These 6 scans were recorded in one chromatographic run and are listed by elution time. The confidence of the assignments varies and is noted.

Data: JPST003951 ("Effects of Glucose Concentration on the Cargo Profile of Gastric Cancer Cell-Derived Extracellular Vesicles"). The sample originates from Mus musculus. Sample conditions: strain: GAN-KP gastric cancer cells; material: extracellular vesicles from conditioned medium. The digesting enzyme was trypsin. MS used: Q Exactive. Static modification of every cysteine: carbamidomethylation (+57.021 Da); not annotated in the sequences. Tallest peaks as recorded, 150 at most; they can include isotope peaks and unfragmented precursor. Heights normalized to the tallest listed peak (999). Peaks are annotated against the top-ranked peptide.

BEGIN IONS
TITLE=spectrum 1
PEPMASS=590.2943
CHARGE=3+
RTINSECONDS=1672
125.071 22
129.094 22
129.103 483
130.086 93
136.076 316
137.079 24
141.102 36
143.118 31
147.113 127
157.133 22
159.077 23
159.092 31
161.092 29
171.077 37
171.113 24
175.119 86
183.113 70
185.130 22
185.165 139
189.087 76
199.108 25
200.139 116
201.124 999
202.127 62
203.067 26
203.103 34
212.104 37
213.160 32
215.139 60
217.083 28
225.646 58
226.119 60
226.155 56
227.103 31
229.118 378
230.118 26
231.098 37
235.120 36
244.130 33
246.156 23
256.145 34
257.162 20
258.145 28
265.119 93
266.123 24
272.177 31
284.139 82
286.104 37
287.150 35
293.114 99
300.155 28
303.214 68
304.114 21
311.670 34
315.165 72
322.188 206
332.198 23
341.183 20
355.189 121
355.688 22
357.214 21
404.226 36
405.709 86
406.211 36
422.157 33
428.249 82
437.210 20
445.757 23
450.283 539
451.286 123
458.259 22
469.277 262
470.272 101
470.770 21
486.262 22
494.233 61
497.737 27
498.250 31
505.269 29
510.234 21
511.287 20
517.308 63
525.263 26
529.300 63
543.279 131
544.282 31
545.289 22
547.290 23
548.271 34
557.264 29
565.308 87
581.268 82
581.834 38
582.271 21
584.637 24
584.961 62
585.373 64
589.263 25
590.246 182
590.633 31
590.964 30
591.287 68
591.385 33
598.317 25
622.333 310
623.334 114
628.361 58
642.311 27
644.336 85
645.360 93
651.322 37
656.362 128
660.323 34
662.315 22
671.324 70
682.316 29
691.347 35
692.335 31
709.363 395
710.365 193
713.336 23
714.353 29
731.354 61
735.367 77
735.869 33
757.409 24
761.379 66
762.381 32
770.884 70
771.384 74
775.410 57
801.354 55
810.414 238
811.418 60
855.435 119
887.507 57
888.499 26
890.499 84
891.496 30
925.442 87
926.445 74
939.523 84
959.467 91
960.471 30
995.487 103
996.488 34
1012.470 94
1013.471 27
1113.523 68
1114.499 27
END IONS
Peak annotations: 147.113 [y1] | 303.214 [y2] | 450.283 [y3] | 225.646 [y3^2] | 565.308 [y4] | 622.333 [y5] | 311.670 [y5^2] | 709.363 [y6] | 355.189 [y6^2] | 810.414 [y7] | 405.709 [y7^2] | 925.442 [y8] | 1012.470 [y9] | 1113.523 [y10] | 557.264 [y10^2] | 671.324 [y12^2] | 735.367 [y13^2] | 770.884 [y14^2] | 229.118 [b2] | 300.155 [b3] | 428.249 [b4] | 543.279 [b5] | 656.362 [b6] | 757.409 [b7] | 959.467 [b9] | 129.103 [y1-H2O] | 130.086 [y1-NH3] | 691.347 [y6-H2O] | 692.335 [y6-NH3] | 497.737 [y9-H2O^2] | 662.315 [y12-H2O^2] | 525.263 [b5-H2O] | 201.124 [a2] | 157.133 [LA-CO internal] | 161.092 [TS-CO internal] | 171.077 [TS-H2O internal] | 185.130 [LA internal] | 189.087 [TS internal] | 200.139 [AK internal] | 203.067 [SD internal] | 215.139 [IT internal] | 217.083 [DT internal] | 244.130 [KD internal] | 286.104 [TSD-H2O internal] | 304.114 [TSD internal] | 315.165 [AKD internal] | 357.214 [KDI internal] | 458.259 [KDIT internal] | 202.127 [a2 iso1] | 355.688 [y6^2 iso1] | 406.211 [y7^2 iso1] | 451.286 [y3 iso1] | 544.282 [b5 iso1] | 545.289 [b5 iso2] | 623.334 [y5 iso1] | 710.365 [y6 iso1] | 735.869 [y13^2 iso1] | 771.384 [y14^2 iso1] | 811.418 [y7 iso1] | 926.445 [y8 iso1] | 960.471 [b9 iso1] | 1013.471 [y9 iso1]
Candidate peptides:
1. DLAKDITSDTSGDFRK (prob. 0.99)
Mods: none | Precursor mass error: -1.6 ppm

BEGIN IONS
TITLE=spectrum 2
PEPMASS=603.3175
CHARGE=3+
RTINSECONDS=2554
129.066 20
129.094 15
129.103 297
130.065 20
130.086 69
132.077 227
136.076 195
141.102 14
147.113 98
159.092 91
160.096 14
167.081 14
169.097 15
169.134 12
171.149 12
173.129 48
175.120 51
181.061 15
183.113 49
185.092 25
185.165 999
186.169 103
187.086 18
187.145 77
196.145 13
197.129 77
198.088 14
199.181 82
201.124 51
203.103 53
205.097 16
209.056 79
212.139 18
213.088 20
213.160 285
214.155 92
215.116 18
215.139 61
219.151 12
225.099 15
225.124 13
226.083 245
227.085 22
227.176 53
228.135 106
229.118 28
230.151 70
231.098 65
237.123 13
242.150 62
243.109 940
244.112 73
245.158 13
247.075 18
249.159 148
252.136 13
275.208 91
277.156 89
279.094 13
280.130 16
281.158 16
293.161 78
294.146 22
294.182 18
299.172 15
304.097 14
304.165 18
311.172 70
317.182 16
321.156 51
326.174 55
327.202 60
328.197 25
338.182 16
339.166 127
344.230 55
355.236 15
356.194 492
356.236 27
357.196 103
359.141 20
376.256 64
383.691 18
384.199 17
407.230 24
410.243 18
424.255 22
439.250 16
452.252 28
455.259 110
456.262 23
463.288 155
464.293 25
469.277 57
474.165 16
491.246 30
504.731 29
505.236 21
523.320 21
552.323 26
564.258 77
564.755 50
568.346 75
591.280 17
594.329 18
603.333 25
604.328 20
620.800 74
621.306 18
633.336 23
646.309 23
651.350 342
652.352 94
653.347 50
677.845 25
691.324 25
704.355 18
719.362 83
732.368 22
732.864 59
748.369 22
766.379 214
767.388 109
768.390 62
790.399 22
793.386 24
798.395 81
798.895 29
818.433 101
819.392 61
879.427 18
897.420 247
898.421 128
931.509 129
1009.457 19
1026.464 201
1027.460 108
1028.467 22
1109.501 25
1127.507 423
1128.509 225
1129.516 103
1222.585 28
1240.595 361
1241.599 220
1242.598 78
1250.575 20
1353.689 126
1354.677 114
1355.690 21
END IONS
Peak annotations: 147.113 [y1] | 275.208 [y2] | 376.256 [y3] | 463.288 [y4] | 594.329 [y5] | 651.350 [y6] | 766.379 [y7] | 383.691 [y7^2] | 897.420 [y8] | 1026.464 [y9] | 1127.507 [y10] | 564.258 [y10^2] | 1240.595 [y11] | 620.800 [y11^2] | 1353.689 [y12] | 798.395 [y14^2] | 213.160 [b2] | 327.202 [b3] | 455.259 [b4] | 568.346 [b5] | 129.103 [y1-H2O] | 130.086 [y1-NH3] | 633.336 [y6-H2O] | 748.369 [y7-H2O] | 504.731 [y9-H2O^2] | 1109.501 [y10-H2O] | 1222.585 [y11-H2O] | 732.368 [y13-H2O^2] | 732.864 [y13-NH3^2] | 185.165 [a2] | 187.145 [LT-CO internal] | 197.129 [LT-H2O internal] | 199.181 [IL-CO internal] | 203.103 [TE-CO internal] | 212.139 [TK-H2O internal] | 213.088 [TE-H2O internal] | 214.155 [QI-CO internal] | 215.116 [NQ-CO internal] | 215.139 [LT internal] | 227.176 [IL internal] | 228.135 [IN internal] | 230.151 [TK internal] | 231.098 [TE internal] | 242.150 [QI internal] | 243.109 [NQ internal] | 247.075 [MD internal] | 299.172 [STK-H2O internal] | 304.097 [MDG internal] | 317.182 [STK internal] | 355.236 [QIL internal] | 356.194 [INQ internal] | 469.277 [INQI internal] | 186.169 [a2 iso1] | 244.112 [NQ internal iso1] | 357.196 [INQ internal iso1] | 456.262 [b4 iso1] | 464.293 [y4 iso1] | 505.236 [y9-H2O^2 iso1] | 621.306 [y11^2 iso1] | 652.352 [y6 iso1] | 767.388 [y7 iso1] | 768.390 [y7 iso2] | 798.895 [y14^2 iso1] | 898.421 [y8 iso1] | 1027.460 [y9 iso1] | 1028.467 [y9 iso2] | 1128.509 [y10 iso1] | 1129.516 [y10 iso2] | 1241.599 [y11 iso1] | 1242.598 [y11 iso2]
Candidate peptides:
1. VINQILTEMDGMSTKK (prob. 0.99)
Mods: none | Precursor mass error: +4.8 ppm

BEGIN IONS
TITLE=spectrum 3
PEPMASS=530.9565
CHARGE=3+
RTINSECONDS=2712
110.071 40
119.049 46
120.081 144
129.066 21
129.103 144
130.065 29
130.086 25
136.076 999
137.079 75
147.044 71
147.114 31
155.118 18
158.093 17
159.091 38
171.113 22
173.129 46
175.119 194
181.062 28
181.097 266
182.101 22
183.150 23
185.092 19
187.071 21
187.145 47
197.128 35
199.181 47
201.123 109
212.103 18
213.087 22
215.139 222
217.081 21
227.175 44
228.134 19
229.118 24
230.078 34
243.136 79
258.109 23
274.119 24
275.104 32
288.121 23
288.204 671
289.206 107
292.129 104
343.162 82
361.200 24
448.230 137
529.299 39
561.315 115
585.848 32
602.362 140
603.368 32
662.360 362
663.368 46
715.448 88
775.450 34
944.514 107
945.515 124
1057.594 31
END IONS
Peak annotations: 175.119 [y1] | 288.204 [y2] | 602.362 [y5] | 715.448 [y6] | 944.514 [y8] | 1057.594 [y9] | 529.299 [y9^2] | 585.848 [y10^2] | 292.129 [b2] | 158.093 [y1-NH3] | 274.119 [b2-H2O] | 275.104 [b2-NH3] | 199.181 [LI-CO internal] | 201.123 [DI-CO internal] | 215.139 [EL-CO internal] | 227.175 [LI internal] | 228.134 [IN internal] | 229.118 [DI internal] | 230.078 [ND internal] | 243.136 [EL internal] | 258.109 [QE internal] | 343.162 [IND internal] | 136.076 [immonium Y] | 137.079 [immonium Y iso1] | 289.206 [y2 iso1] | 603.368 [y5 iso1] | 945.515 [y8 iso1]
Candidate peptides:
1. YQELINDIAKDIR (prob. 0.99)
Mods: none | Precursor mass error: +4.0 ppm

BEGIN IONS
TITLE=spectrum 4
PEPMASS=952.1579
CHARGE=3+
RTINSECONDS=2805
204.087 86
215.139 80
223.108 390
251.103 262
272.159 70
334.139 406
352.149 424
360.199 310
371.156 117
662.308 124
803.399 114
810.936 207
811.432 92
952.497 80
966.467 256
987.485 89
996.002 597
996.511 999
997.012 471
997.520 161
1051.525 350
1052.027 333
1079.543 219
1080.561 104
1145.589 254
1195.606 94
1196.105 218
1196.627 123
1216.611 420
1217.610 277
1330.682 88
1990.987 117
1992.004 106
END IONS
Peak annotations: 360.199 [y3] | 803.399 [y7] | 966.467 [y8] | 1079.543 [y9] | 1216.611 [y10] | 810.936 [y13^2] | 1990.987 [y17] | 996.002 [y17^2] | 1195.606 [y21^2] | 251.103 [b2] | 352.149 [b3] | 987.485 [y17-NH3^2] | 1051.525 [y18-NH3^2] | 334.139 [b3-H2O] | 223.108 [a2] | 215.139 [TI internal] | 272.159 [ITG internal] | 371.156 [PGTD internal] | 811.432 [y13^2 iso1] | 996.511 [y17^2 iso1] | 997.012 [y17^2 iso2] | 997.520 [y17^2 iso3] | 1052.027 [y18-NH3^2 iso1] | 1196.105 [y21^2 iso1] | 1217.610 [y10 iso1] | 1992.004 [y17 iso1]
Candidate peptides:
1. SYTITGLQPGTDYKIHLYTLNDNAR (prob. 0.90)
Mods: none | Precursor mass error: +7.8 ppm

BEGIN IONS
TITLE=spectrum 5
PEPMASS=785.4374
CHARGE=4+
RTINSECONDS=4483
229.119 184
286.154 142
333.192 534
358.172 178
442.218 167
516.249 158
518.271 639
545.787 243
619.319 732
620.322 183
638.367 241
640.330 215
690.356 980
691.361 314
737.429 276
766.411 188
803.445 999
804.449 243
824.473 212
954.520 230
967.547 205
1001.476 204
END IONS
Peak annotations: 333.192 [y2] | 518.271 [y4] | 619.319 [y5] | 690.356 [y6] | 803.445 [y7] | 640.330 [b7-H2O] | 229.119 [LD internal] | 358.172 [ATGQ internal] | 620.322 [y5 iso1] | 691.361 [y6 iso1] | 804.449 [y7 iso1]
Candidate peptides:
1. AGTLDLSLSLPGKQQVVSVEEALLATGQWK (prob. 0.60)

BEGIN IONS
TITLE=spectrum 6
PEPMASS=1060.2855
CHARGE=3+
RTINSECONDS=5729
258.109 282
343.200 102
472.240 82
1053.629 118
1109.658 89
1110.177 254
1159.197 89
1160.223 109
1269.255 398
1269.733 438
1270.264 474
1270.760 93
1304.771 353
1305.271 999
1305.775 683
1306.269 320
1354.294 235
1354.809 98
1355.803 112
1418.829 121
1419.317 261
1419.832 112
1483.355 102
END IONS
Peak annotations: 1109.658 [y19^2] | 1159.197 [y20^2] | 1269.255 [y22^2] | 1304.771 [y23^2] | 1354.294 [y24^2] | 1418.829 [y25^2] | 343.200 [b3] | 472.240 [b4] | 1305.271 [y23^2 iso1] | 1305.775 [y23^2 iso2] | 1306.269 [y23^2 iso3]
Candidate peptides:
1. TIQEVAGYVLIALNTVERIPLENLQIIR (prob. 0.60)